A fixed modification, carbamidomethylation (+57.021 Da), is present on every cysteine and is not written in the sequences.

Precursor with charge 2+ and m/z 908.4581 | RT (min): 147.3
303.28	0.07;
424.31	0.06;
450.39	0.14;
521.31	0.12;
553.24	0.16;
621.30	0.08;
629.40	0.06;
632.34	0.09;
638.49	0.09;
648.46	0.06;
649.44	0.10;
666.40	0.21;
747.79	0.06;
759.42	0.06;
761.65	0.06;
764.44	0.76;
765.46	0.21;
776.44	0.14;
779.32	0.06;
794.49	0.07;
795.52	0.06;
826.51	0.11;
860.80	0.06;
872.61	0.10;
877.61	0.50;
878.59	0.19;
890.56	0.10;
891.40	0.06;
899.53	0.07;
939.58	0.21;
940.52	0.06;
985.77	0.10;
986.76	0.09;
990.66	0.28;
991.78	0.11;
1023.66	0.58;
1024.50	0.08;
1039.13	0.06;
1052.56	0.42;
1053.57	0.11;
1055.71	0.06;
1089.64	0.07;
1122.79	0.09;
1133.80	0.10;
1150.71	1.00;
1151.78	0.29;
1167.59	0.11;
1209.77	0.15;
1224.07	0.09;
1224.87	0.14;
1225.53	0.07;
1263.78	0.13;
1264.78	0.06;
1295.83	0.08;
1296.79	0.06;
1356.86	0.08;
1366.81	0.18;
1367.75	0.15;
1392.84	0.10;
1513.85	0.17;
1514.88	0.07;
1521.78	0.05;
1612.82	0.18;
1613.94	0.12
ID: unidentified
Neutral mass: 1814.902 Da

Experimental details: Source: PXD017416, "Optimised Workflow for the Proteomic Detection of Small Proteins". The material is from Bacillus subtilis subsp. subtilis str. 168. Sample conditions: strain: 168 trp+; material: cells; extract: trypsin digest; method: LTQ Orbitrap Elite, CID. Digestion enzyme: trypsin. Fragmentation = CID. Fragments were measured at unit resolution, so match them within 0.5 m/z.